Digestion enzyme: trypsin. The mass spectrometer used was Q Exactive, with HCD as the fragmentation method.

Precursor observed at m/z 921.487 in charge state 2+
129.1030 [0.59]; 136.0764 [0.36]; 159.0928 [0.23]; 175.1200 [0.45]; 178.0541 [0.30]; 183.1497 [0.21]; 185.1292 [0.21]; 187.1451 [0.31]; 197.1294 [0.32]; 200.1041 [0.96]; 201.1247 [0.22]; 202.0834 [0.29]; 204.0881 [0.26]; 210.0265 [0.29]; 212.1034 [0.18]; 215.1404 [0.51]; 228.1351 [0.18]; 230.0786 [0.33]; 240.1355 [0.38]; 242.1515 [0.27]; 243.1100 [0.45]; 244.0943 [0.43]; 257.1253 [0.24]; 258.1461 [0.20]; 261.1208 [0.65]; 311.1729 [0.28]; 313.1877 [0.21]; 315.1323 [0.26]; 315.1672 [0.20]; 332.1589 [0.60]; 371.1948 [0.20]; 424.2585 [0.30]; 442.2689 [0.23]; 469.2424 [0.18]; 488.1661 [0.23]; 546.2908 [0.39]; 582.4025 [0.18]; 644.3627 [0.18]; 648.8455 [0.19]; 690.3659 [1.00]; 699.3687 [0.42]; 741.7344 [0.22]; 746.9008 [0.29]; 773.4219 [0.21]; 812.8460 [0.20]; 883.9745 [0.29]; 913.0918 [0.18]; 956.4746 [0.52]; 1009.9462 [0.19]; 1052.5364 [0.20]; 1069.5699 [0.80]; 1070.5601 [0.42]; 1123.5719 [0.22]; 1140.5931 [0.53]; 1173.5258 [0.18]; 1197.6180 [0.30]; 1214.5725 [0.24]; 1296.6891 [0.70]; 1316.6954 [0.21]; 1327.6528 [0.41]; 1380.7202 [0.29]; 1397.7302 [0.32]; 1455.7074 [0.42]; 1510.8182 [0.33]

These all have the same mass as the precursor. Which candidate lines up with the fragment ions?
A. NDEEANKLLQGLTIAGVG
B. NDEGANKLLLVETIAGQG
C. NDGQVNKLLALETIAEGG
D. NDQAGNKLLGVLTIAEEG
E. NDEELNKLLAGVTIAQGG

NDEELNKLLAGVTIAQGG, choice E.

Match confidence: confident, 99%
Peaks accounted for:
690.3659 → b(13)-H2O^2
200.1041 → internal-AQ
1069.5699 → b(9)
1296.6891 → b(12)
261.1208 → y(3)
332.1589 → y(4)
1140.5931 → b(10)
956.4746 → b(8)
215.1404 → internal-TI
243.1100 → y(3)-H2O
244.0943 → y(3)-NH3
699.3687 → b(13)^2
546.2908 → y(6)
240.1355 → internal-GVT-H2O
230.0786 → b(2)
1510.8182 → b(14)
197.1294 → internal-TI-H2O
1397.7302 → b(13)
187.1451 → internal-TI-CO
1197.6180 → b(11)
746.9008 → b(14)-H2O^2
1380.7202 → b(13)-NH3
202.0834 → a(2)
883.9745 → b(17)^2
242.1515 → internal-LAG
315.1323 → y(4)-NH3
257.1253 → internal-AQG
488.1661 → b(4)
1123.5719 → b(10)-NH3
201.1247 → internal-VT
313.1877 → internal-IAQ
185.1292 → internal-LA
773.4219 → y(9)
1052.5364 → b(9)-NH3
258.1461 → internal-GVT
648.8455 → b(12)^2
228.1351 → internal-LN